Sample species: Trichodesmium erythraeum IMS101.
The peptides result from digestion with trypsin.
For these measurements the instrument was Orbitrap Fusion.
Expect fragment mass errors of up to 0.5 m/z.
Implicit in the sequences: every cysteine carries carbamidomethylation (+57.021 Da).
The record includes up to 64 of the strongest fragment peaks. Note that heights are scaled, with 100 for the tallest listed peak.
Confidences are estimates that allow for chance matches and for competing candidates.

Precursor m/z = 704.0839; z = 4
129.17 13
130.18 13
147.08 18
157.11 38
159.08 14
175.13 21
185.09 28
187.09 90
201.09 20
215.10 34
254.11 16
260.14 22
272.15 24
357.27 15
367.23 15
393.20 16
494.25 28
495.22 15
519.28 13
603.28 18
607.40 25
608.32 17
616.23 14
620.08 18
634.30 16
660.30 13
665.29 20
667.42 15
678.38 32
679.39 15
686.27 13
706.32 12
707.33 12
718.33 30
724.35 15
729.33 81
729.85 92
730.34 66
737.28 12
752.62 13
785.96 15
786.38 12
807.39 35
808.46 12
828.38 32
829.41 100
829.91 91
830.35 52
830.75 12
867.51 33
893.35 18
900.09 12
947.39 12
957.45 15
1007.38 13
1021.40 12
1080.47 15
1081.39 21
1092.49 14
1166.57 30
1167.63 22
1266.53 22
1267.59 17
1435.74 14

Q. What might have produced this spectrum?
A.
#1 DVLSDDQKEEFLQSVDHYFEELK: 99%

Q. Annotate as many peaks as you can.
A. 829.41 = y20+++ | 187.09 = a2 | 215.10 = b2 | 867.51 = b15++ | 828.38 = y6 | 260.14 = y2 | 1266.53 = y10 | 665.29 = y5 | 147.08 = y1 | 1267.59 = y10 isotope | 1080.47 = y8 | 957.45 = y15++ | 947.39 = y7-H2O | 1021.40 = y16++

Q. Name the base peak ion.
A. The peak at m/z 829.41 is assigned to y20+++, which represents the last 20 residues (SDDQKEEFLQSVDHYFEELK), charge 3+.

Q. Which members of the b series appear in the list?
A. b2 and b15.

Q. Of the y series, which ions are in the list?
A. y1, y2, y5, y6, y8, y10, y15, y16 and y20.